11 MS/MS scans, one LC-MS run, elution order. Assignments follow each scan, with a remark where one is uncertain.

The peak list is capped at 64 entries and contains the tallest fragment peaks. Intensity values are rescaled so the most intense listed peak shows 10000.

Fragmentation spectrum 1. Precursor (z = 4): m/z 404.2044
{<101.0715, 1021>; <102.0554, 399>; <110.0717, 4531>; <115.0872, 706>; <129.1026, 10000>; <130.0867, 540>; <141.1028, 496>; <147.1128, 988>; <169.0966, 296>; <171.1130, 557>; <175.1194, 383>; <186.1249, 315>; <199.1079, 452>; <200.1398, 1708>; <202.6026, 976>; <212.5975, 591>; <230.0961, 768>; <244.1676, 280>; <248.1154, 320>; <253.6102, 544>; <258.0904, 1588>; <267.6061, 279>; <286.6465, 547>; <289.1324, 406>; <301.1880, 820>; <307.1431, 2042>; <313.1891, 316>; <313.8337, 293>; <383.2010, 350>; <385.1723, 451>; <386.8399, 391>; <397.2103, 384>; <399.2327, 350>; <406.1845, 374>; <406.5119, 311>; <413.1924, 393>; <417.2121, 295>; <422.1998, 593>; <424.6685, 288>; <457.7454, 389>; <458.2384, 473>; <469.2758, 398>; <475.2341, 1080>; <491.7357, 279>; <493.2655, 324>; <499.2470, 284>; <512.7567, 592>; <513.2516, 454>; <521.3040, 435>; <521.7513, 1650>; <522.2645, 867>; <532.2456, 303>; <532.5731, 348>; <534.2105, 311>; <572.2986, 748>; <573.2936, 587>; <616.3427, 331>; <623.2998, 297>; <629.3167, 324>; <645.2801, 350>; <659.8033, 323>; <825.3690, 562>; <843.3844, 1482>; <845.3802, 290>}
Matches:
1. AKPTGSGKEEGPAPC[Carbamidomethyl]K 99%
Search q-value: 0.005
Explained peaks:
102.06	E immonium
129.10	y1-H2O
130.09	y1-NH3
147.11	y1
200.14	b2
202.60	y3^2
286.65	y5^2
289.13	y2-H2O
307.14	y2
475.23	y4
499.25	y9-H2O^2
512.76	b11-H2O^2
513.25	b11-NH3^2

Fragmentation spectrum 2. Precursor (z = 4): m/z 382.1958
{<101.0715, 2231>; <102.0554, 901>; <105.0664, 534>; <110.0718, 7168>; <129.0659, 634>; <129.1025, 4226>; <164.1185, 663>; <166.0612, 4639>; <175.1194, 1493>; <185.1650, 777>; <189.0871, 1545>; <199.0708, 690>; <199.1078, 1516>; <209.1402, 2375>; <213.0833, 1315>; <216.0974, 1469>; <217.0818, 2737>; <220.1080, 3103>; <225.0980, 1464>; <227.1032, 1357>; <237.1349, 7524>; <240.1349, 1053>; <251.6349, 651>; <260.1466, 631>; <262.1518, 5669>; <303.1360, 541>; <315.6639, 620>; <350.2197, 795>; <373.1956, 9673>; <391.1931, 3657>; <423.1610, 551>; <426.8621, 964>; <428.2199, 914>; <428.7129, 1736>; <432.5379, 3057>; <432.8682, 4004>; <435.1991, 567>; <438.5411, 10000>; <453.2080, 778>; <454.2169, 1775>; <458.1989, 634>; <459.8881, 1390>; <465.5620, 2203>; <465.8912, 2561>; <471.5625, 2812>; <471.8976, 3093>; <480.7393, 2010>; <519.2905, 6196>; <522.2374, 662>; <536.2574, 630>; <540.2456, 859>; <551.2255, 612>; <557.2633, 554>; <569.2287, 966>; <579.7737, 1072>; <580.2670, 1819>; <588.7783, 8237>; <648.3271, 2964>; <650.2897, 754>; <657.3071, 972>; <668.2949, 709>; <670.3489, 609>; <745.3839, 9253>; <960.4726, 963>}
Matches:
1. IVHSESQPEKESR 99%
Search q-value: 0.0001
Explained peaks:
101.07	Q immonium
102.06	E immonium
110.07	H immonium
175.12	y1
185.17	a2
189.09	internal SE-CO
199.07	internal SE-H2O
199.11	internal PE-CO
209.14	internal VH-CO
216.10	internal SQ
217.08	internal SE
225.10	internal HS
227.10	internal PE
237.13	internal VH
251.63	y4-NH3^2
260.15	y4^2
262.15	y2
315.66	y5-H2O^2
350.22	b3
373.20	y6^2
391.19	y3
428.22	y7-H2O^2
428.71	y7-NH3^2
438.54	y11^3
453.21	internal VHSE
471.56	y12^3
471.90	y12^3 isotope
480.74	y8^2
519.29	y4
536.26	y9-H2O^2
579.77	y10-H2O^2
580.27	y10-NH3^2
588.78	y10^2
648.33	y5
657.31	y11^2
745.38	y6
960.47	y8

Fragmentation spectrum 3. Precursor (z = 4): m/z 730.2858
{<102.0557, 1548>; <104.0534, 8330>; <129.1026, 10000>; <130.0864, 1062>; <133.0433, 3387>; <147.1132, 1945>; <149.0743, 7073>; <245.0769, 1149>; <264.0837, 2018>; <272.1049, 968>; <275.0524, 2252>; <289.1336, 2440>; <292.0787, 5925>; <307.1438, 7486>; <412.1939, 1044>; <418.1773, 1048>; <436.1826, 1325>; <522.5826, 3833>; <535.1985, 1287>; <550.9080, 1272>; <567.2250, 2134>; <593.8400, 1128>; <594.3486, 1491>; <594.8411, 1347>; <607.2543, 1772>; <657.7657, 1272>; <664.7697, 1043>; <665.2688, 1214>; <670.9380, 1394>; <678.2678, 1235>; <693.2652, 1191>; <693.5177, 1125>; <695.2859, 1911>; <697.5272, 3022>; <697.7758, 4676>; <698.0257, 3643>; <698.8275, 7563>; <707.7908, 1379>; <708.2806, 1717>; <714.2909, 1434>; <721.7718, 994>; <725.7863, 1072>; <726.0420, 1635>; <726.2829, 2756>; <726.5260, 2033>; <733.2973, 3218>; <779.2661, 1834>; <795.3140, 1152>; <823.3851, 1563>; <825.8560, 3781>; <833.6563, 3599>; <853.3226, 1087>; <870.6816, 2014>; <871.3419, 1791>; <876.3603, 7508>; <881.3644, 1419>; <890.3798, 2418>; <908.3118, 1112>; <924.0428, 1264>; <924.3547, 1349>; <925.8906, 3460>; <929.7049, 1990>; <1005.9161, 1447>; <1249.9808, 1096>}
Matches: unidentified

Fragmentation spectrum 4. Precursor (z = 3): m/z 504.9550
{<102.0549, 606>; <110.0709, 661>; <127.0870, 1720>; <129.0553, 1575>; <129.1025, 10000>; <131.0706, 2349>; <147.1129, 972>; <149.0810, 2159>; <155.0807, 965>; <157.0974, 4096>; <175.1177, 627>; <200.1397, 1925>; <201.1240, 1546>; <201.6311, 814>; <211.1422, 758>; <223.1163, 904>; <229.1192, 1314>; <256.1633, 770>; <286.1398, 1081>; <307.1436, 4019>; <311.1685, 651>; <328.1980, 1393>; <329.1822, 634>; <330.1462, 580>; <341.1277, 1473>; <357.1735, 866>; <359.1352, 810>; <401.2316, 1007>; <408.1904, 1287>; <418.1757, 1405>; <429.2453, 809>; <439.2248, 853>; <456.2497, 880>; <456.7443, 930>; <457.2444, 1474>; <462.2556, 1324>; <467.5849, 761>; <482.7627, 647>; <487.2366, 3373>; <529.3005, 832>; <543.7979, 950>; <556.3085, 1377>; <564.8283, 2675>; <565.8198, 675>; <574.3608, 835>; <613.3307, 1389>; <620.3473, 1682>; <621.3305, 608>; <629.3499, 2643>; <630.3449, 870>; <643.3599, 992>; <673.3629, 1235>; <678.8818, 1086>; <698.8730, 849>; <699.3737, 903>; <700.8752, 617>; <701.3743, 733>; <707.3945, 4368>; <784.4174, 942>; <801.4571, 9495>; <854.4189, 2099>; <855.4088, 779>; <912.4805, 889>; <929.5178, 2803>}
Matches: unknown

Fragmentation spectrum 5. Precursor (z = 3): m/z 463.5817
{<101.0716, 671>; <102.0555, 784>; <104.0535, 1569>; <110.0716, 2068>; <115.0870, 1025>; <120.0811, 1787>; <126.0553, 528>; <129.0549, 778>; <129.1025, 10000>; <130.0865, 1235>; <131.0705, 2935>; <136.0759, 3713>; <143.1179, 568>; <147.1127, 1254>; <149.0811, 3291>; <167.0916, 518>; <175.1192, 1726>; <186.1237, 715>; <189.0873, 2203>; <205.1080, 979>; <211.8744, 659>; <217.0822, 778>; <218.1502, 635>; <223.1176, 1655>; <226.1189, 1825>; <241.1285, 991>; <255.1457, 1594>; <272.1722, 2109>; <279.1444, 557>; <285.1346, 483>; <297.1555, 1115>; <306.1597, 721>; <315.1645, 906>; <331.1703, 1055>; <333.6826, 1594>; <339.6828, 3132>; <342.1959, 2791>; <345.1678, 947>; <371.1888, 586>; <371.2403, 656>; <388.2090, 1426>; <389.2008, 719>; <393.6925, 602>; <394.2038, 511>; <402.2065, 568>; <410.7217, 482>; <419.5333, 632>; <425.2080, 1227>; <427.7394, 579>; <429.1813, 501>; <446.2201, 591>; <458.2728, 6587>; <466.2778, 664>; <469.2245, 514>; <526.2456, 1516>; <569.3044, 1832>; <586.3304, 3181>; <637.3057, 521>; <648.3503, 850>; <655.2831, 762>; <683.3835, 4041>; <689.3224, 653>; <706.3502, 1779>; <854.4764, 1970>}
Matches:
1. GKKDNYPQSVPR 99%
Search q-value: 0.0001
Explained peaks:
101.07	Q immonium
136.08	Y immonium
175.12	y1
186.12	b2
255.15	y2-NH3
272.17	y2
297.16	internal QSV-H2O
315.16	internal QSV
333.68	y6-NH3^2
342.20	y6^2
345.17	b6-NH3^2
371.24	y3
393.69	b7-NH3^2
402.21	b7^2
458.27	y4
569.30	y5-NH3
586.33	y5
683.38	y6
689.32	b6-NH3
706.35	b6

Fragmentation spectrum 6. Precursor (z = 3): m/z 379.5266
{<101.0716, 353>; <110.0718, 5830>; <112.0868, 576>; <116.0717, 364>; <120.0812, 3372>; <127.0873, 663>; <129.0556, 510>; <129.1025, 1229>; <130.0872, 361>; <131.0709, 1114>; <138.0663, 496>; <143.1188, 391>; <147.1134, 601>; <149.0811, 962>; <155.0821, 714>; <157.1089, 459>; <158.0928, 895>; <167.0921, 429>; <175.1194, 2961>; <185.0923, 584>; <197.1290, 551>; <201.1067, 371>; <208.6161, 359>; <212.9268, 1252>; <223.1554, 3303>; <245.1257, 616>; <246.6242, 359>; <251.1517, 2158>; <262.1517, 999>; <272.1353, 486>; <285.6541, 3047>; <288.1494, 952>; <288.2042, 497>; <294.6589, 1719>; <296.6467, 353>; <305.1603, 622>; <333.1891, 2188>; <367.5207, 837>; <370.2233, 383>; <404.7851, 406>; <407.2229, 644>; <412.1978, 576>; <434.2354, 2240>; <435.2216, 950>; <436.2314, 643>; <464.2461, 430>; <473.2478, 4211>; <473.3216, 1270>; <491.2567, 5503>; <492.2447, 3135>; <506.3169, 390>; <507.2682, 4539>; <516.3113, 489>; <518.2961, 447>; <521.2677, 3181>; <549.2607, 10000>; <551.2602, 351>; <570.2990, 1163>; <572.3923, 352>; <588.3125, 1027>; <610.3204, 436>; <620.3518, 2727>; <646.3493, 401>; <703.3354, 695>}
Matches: unidentified

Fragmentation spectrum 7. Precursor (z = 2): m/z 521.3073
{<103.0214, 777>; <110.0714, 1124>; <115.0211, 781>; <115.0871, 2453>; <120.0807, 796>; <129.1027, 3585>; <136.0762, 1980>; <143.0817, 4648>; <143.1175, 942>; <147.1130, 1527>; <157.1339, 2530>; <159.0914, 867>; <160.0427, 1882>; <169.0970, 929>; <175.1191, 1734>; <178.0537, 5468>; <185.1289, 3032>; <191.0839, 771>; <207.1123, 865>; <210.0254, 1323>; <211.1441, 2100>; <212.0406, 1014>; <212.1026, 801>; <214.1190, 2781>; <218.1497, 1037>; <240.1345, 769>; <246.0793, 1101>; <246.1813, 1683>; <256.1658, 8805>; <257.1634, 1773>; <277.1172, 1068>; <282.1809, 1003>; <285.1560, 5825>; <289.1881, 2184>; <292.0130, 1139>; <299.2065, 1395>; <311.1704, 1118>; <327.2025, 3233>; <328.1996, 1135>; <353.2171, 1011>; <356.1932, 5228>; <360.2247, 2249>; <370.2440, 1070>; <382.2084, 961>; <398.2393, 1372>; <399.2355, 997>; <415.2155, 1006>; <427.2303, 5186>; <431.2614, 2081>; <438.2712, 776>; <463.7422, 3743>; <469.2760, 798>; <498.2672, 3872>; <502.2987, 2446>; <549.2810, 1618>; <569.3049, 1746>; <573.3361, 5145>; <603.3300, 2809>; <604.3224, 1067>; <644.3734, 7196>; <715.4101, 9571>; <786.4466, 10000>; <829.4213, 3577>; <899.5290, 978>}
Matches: no reliable match

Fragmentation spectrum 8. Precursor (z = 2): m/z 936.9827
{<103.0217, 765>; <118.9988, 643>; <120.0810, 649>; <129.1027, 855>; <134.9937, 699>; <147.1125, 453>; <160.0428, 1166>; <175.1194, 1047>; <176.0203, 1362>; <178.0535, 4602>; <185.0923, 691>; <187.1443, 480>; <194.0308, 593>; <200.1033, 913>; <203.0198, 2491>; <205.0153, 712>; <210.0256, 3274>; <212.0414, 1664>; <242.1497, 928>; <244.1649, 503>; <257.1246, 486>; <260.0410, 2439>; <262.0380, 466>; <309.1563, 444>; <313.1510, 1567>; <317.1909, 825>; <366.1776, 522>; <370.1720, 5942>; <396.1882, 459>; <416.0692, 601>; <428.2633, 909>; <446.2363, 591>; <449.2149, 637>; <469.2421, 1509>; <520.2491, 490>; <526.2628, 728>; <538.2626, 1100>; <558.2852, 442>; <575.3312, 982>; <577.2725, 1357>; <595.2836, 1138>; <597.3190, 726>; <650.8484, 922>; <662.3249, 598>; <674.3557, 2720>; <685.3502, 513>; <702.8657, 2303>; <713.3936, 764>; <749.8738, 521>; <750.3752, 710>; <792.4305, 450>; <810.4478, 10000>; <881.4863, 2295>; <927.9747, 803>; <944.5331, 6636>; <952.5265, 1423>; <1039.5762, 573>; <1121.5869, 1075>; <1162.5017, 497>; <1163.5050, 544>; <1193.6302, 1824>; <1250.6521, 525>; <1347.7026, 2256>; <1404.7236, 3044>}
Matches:
1. [Acetyl]-AAQGVGPGPGSAAPPGLEAAR 99%
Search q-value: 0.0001
Explained peaks:
175.12	y1
185.09	b2
200.10	internal AQ
257.12	internal AQG
309.16	internal GPGP
313.15	b3
317.19	y3
370.17	b4
396.19	internal PGPGS
446.24	y4
469.24	b5
526.26	b6
597.32	y13^2
662.32	b8-H2O
674.36	y15^2
702.87	y16^2
713.39	y7
792.43	y8-H2O
810.45	y8
881.49	y9
927.97	prec-H2O^2
952.53	y10
1193.63	y13
1250.65	y14
1347.70	y15
1404.72	y16

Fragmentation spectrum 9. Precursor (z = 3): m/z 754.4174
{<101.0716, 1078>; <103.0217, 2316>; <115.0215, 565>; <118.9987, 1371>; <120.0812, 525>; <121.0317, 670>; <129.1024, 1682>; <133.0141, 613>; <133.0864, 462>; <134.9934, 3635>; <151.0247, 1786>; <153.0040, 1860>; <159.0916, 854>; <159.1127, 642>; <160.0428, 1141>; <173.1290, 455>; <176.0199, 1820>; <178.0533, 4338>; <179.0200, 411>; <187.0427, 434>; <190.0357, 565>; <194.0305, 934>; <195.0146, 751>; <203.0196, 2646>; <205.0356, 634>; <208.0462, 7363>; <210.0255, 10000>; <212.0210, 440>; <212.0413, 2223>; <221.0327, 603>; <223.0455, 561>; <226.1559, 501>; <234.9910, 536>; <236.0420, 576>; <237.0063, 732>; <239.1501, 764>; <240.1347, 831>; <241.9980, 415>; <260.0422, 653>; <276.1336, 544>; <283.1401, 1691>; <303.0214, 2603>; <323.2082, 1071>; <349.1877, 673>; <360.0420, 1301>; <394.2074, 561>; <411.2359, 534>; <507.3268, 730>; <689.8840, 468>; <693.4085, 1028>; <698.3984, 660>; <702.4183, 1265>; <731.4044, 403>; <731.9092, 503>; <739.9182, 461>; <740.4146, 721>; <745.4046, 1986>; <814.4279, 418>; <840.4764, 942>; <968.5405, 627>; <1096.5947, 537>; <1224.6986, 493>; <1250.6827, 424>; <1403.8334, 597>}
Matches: no reliable match

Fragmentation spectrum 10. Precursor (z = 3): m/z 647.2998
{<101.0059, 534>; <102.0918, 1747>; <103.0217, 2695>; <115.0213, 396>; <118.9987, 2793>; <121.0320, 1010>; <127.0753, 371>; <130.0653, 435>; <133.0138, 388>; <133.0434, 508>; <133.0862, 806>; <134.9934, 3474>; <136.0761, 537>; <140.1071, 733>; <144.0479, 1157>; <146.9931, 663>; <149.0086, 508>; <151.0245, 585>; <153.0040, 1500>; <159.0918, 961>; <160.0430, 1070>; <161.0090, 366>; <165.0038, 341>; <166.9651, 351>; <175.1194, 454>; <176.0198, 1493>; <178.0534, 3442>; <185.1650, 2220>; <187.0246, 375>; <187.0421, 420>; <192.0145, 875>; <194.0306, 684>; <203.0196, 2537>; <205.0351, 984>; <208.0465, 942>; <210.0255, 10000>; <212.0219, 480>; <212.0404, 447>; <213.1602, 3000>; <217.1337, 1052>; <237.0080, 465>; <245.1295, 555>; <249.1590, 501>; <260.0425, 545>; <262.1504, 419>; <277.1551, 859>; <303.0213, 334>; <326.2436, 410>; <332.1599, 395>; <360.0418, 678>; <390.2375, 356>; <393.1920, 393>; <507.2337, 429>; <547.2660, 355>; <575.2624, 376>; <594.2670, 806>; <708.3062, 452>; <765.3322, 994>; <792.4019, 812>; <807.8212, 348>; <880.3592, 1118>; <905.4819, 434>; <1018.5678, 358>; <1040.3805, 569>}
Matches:
1. VIIPFSGWC[Carbamidomethyl]DGNSNMSR 99%
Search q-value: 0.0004
Explained peaks:
133.04	C(cam) immonium
159.09	W immonium
175.12	y1
185.17	a2
213.16	b2
262.15	y2
326.24	b3
393.19	y3
507.23	y4
594.27	y5
708.31	y6
765.33	y7
807.82	y14^2
880.36	y8
1040.38	y9

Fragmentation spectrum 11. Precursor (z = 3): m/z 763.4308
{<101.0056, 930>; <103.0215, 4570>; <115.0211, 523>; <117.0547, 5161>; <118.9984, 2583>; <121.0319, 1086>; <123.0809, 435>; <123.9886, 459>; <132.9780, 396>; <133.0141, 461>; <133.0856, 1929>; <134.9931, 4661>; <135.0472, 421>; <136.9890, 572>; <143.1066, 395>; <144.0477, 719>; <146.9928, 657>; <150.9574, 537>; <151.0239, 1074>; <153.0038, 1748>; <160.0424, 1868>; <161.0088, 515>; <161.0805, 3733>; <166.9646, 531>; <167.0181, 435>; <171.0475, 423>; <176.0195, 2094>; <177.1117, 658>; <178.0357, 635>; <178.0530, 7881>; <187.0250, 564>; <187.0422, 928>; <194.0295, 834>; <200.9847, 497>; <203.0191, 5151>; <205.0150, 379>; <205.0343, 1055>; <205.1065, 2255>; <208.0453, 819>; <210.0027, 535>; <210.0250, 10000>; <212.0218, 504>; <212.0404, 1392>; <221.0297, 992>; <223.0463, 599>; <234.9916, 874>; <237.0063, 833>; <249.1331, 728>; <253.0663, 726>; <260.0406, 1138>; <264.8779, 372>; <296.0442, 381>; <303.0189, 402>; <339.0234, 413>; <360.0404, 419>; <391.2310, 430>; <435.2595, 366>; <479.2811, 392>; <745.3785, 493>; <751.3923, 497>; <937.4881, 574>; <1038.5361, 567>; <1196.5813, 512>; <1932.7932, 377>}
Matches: unidentified

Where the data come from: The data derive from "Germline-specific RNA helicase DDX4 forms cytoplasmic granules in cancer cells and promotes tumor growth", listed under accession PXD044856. Sample species: Homo sapiens. Sample conditions: treatment: anti-DDX4 immunoprecipitation; extract: immunoprecipitate. Proteolytic enzyme: trypsin. Measured on LTQ Orbitrap Elite (HCD).